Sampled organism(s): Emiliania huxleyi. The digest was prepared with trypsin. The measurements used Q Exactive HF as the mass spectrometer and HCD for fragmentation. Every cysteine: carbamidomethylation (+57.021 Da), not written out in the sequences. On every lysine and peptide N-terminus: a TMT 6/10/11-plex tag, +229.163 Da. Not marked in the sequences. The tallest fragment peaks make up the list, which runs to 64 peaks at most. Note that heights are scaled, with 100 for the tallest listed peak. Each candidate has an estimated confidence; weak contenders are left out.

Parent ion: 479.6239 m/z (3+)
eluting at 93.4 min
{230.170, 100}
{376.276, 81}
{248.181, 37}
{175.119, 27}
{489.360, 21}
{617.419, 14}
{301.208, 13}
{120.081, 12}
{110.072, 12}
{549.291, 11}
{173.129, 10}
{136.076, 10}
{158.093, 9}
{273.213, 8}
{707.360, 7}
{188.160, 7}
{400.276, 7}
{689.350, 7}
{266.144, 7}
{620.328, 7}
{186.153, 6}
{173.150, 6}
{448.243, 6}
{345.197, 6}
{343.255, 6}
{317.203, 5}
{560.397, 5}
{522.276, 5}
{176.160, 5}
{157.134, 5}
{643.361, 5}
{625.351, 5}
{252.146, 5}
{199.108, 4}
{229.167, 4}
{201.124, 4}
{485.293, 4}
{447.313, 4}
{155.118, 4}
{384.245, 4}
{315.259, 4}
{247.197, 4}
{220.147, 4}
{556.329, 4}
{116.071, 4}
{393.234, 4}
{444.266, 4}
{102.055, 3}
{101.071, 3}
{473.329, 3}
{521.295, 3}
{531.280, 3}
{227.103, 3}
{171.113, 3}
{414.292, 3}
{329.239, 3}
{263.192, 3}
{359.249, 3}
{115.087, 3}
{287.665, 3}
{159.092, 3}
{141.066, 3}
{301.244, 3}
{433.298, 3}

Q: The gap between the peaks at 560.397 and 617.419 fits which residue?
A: gap=57.022; residue=glycine (G); residue mass=57.021

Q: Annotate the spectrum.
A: y1 376.276, y2 489.360, y3 560.397, y4 617.419, b1 301.208, b2 448.243, b3 549.291, b4 620.328, b5 707.360, y1-17 359.249, b2-64 384.245, b3-64 485.293, b3-18 531.280, b4-64 556.329, b5-64 643.361, b5-18 689.350, a1 273.213, a3 521.295, cleaved tag 230.170

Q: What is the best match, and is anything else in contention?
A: AM[+15.9949]TASIGALK, near certain

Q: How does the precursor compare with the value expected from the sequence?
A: Theory gives m/z 479.6231; the error is then +1.7 ppm.

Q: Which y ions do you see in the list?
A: y1, y2, y3 and y4.

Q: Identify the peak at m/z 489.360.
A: m/z 489.360 is labelled y2, which refers to the last 2 residues (LK), charge 1+.